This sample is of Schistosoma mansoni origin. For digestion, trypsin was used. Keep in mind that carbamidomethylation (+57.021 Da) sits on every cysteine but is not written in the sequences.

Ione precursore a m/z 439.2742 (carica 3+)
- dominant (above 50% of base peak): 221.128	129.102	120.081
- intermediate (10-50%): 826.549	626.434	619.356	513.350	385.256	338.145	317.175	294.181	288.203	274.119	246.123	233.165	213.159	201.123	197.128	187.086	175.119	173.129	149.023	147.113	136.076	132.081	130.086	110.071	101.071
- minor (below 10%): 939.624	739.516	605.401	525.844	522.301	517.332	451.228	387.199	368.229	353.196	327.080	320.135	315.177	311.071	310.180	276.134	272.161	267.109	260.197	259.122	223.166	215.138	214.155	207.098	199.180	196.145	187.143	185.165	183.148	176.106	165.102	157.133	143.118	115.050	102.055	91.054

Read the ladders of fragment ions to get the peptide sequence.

The precursor ion at m/z 439.2742 carries charge 3+, so its neutral mass is 1314.801 Da.

y-ion series, C-terminus onward, starting at 19.018 (water plus a proton):
y1 175.119: +156.101 = R
y2 288.203: +113.084 = L/I
y3 385.256: +97.053 = P
y4 513.350: +128.094 = K
y5 626.434: +113.084 = L/I
y6 739.516: +113.082 = L/I
y7 826.549: +87.033 = S
MH+ - last y ion: 489.26 = a gap (residues unknown)

Sequence with mass gaps: [489.26 Da]SLLKPLR. L stands for leucine or isoleucine, which have the same mass.

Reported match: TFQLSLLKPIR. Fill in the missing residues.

TFQL accounts for the 489.26 gap (calc. 489.259).
Its calculated mass is 1314.802 Da, and the precursor gives 1314.801.

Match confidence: near certain, 99%
Labelled peaks: imm(Q) at 101.071, imm(F) at 120.081, y1 at 175.119, a2 at 221.128, y2 at 288.203, y3-NH3 at 368.229, y3 at 385.256, y4 at 513.350, y5 at 626.434, y6 at 739.516, y7 at 826.549